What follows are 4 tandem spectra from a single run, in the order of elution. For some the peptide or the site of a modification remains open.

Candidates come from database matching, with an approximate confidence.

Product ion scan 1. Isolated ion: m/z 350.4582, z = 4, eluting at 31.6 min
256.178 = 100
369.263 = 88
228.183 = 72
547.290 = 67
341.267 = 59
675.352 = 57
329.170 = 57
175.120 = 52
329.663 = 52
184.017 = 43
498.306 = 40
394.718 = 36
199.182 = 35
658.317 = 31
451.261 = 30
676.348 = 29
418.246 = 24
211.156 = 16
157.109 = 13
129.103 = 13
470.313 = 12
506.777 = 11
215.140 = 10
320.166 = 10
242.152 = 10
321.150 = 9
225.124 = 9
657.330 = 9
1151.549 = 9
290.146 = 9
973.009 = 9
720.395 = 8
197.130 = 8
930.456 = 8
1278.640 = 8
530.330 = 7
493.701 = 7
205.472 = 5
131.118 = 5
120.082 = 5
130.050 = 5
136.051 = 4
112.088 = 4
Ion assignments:
175.120 → y(1) +R
290.146 → y(2) +D
418.246 → y(3) +K
547.290 → y(4) +E
394.718 → y(6)^2 +IQ
451.261 → y(7)^2 +L
256.178 → b(2) +RV
369.263 → b(3) +L
498.306 → b(4) +E
157.109 → y(1)-18
657.330 → y(5)-18
658.317 → y(5)-17
329.170 → y(5)-18^2
329.663 → y(5)-17^2
506.777 → y(8)-18^2
228.183 → a(2)
341.267 → a(3)
470.313 → a(4)
242.152 → internal-IQ
112.088 → Imm-R-17
Assignment: RVLELIQEKDR
Chance of being right: 0.99
Modifications: none
Error: +3.3 ppm
Explained intensity: 71%
From protein: RUN and FYVE domain-containing protein 4 (RUFY4, Q6ZNE9)
Position in protein: 495-505
Observed mass: 1397.804 Da

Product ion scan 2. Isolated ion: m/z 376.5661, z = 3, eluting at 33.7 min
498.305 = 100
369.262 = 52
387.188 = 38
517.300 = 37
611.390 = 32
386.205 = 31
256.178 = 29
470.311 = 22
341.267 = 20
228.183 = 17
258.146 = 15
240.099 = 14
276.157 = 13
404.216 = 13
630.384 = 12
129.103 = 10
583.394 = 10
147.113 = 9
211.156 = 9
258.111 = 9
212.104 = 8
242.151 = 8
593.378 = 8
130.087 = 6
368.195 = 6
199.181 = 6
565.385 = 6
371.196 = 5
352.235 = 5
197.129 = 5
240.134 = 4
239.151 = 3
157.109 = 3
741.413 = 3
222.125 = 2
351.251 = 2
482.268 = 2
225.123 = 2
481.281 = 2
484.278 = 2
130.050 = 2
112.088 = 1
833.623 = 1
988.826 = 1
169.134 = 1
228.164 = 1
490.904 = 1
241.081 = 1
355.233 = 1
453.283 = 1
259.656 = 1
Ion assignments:
147.113 → y(1) +K
276.157 → y(2) +E
404.216 → y(3) +Q
517.300 → y(4) +I
630.384 → y(5) +L
256.178 → b(2) +RV
369.262 → b(3) +L
498.305 → b(4) +E
611.390 → b(5) +L
129.103 → y(1)-18
130.087 → y(1)-17
258.146 → y(2)-18
386.205 → y(3)-18
387.188 → y(3)-17
741.413 → y(6)-18
239.151 → b(2)-17
351.251 → b(3)-18
352.235 → b(3)-17
481.281 → b(4)-17
593.378 → b(5)-18
228.183 → a(2)
341.267 → a(3)
470.311 → a(4)
583.394 → a(5)
240.099 → internal-QE-18
242.151 → internal-IQ
258.111 → internal-QE
355.233 → internal-LIQ
371.196 → internal-IQE
484.278 → internal-ELIQ
112.088 → Imm-R-17
Assignment: RVLELIQEK
Chance of being right: 0.99
Modifications: none
Error: +4.8 ppm
Explained intensity: 89%
From protein: RUN and FYVE domain-containing protein 4 (RUFY4, Q6ZNE9)
Position in protein: 495-503
Observed mass: 1126.676 Da

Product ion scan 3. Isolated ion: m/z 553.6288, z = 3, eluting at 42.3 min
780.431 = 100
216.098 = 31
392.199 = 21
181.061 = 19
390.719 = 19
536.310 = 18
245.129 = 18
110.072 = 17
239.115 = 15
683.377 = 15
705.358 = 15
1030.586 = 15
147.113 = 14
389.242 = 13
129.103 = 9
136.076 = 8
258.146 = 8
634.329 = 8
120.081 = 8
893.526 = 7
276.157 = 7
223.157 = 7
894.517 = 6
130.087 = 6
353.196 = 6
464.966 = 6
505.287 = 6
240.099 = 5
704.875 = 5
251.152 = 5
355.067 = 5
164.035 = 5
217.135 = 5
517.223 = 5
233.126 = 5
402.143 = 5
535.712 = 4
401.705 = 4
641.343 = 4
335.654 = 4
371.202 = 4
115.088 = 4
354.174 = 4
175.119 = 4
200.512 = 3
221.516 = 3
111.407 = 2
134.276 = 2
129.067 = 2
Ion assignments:
147.113 → y(1) +K
276.157 → y(2) +E
389.242 → y(3) +L
536.310 → y(4) +F
683.377 → y(5) +F
780.431 → y(6) +P
390.719 → y(6)^2
1030.586 → y(8) +HL
216.098 → b(2) +SQ
129.103 → y(1)-18
130.087 → y(1)-17
258.146 → y(2)-18
217.135 → internal-PF-28
223.157 → internal-HL-28
245.129 → internal-PF
251.152 → internal-HL
392.199 → internal-PFF
634.329 → internal-PFFLE
110.072 → Imm-H
120.081 → Imm-F
Assignment: SQQQ[Deamidated]RHLPFFLEK
Chance of being right: 0.55
Runners-up: SQQ[Deamidated]QRHLPFFLEK (0.40)
Same sequence; the site is what is uncertain.
From protein: RUN and FYVE domain-containing protein 4 (RUFY4, Q6ZNE9)
Position in protein: 239-251
Observed mass: 1657.865 Da

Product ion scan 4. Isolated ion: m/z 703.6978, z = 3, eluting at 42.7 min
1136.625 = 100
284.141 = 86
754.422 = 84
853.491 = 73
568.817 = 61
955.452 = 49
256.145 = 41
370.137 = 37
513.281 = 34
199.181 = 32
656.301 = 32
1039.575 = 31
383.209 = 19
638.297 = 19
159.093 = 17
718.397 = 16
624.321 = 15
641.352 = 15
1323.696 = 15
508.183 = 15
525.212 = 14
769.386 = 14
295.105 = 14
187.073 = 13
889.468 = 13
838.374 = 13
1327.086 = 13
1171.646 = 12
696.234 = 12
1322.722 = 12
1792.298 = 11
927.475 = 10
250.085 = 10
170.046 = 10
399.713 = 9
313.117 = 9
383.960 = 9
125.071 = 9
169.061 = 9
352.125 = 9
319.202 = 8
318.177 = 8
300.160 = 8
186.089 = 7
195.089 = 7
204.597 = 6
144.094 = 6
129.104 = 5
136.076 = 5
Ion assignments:
319.202 → y(3) +ATK
513.281 → y(5) +GH
754.422 → y(7) +LQ
853.491 → y(8) +V
1039.575 → y(9) +W
1136.625 → y(10) +P
568.817 → y(10)^2
718.397 → y(13)^2 +LGE
186.089 → b(2) +QG
129.104 → y(1)-18
624.321 → y(6)-17
169.061 → b(2)-17
313.117 → b(4)-17
370.137 → b(5)-17
656.301 → b(8)-18
769.386 → b(9)-18
955.452 → b(11)-18
187.073 → internal-GE
195.089 → internal-GH
256.145 → internal-PW-28
284.141 → internal-PW
383.209 → internal-PWV
159.093 → Imm-W
Assignment: QGSGGSSILGEPWVLQGHATK
Chance of being right: 0.90
Modifications: none
Error: +3.1 ppm
Explained intensity: 71%
From protein: RUN and FYVE domain-containing protein 4 (RUFY4, Q6ZNE9)
Position in protein: 363-383
Observed mass: 2108.072 Da

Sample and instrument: The sample under study is from Homo sapiens. Proteolytic enzyme: trypsin. Fragmentation used: HCD.